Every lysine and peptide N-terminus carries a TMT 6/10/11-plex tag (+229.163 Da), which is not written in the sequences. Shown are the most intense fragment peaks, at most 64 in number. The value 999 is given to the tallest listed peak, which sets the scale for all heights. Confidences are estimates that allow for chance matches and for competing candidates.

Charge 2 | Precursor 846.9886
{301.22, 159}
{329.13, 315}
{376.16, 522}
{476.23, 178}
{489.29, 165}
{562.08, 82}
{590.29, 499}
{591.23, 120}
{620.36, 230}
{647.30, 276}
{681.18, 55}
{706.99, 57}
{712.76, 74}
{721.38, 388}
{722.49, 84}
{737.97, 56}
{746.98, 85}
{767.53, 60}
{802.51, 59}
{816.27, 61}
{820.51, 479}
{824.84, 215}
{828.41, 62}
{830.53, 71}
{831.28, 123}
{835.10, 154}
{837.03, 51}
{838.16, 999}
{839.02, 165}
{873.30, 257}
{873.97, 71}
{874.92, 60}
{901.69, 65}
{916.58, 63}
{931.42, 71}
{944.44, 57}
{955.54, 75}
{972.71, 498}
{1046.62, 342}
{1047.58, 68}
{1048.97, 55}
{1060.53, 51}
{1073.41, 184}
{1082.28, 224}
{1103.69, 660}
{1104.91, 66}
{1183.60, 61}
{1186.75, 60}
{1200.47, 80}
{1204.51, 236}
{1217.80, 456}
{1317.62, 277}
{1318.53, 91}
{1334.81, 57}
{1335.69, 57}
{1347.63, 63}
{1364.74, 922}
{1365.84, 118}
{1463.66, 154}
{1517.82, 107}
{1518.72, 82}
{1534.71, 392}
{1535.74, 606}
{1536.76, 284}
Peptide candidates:
1) VFNGPEVTMLK (high)
Mods: only the fixed ones; Monoisotopic mass: 1691.9686 Da; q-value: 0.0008; Protein: Neutral alpha-glucosidase AB (GANAB, Q14697); Protein positions: 548-558; Species: Homo sapiens; Measured neutral mass: 1691.963 Da; Residues whose order the peaks leave open: P5-E6
Fragment ions:
301.22  a1
329.13  b1
376.16  y1
476.23  b2
489.29  y2
590.29  b3
591.23  b3 13C
620.36  y3
647.30  b4
721.38  y4
722.49  y4 13C
802.51  y5-18
820.51  y5
838.16  precursor-18(2+)
873.30  b6
931.42  y6-18
944.44  a7
955.54  b7-17
1046.62  y7
1047.58  y7 13C
1073.41  b8
1103.69  y8
1204.51  b9
1217.80  y9
1317.62  b10
1318.53  b10 13C
1347.63  y10-17
1364.74  y10
1365.84  y10 13C

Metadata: Material from Homo sapiens was analysed. Sample conditions: material: nuclear lysate; extract: streptavidin enrichment of biotin-tagged chromatin proteins. The proteins underwent trypsin digestion. Mass spectrometer LTQ Orbitrap, fragmentation CID. Fragments were measured at unit resolution, so match them within 0.5 m/z.